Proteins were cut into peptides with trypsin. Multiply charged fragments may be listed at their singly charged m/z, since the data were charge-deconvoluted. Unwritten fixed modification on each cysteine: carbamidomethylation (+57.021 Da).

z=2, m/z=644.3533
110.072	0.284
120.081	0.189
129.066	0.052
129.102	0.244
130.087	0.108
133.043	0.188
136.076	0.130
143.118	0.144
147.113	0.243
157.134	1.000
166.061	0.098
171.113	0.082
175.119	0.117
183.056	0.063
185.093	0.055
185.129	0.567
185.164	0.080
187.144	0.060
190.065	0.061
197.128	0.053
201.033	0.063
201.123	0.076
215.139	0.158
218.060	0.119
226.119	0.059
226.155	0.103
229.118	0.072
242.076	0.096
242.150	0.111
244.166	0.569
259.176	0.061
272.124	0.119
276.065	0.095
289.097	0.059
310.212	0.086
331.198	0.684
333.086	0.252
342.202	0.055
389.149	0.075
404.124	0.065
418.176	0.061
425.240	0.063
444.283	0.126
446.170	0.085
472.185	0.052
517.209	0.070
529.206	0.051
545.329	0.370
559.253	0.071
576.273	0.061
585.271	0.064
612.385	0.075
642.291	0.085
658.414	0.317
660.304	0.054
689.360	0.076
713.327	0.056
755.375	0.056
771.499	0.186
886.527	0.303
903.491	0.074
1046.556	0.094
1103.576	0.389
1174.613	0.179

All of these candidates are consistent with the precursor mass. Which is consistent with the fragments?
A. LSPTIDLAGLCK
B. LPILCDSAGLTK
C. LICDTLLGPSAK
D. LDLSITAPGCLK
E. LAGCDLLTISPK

LAGCDLLTISPK, listed as E.

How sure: 99%
Matched peaks: y1 (147.113) | y2 (244.166) | y3 (331.198) | y4 (444.283) | y5 (545.329) | y6 (658.414) | y7 (771.499) | y8 (886.527) | y9 (1046.556) | y10 (1103.576) | y11 (1174.613) | b2 (185.129) | b3 (242.150) | b5 (517.209) | y1-H2O (129.102) | y1-NH3 (130.087) | y2-H2O (226.155) | a2 (157.134) | int AG (129.066) | int SP (185.093) | int LT-CO (187.144) | int GC-CO (190.065) | int LT-H2O (197.128) | int IS (201.123) | int LT (215.139) | int GC (218.060) | int DL (229.118) | int CD (276.065) | int AGC (289.097) | int GCD (333.086) | int DLL (342.202) | int CDL (389.149) | int AGCD (404.124) | int GCDL (446.170) | C(cam) immonium (133.043)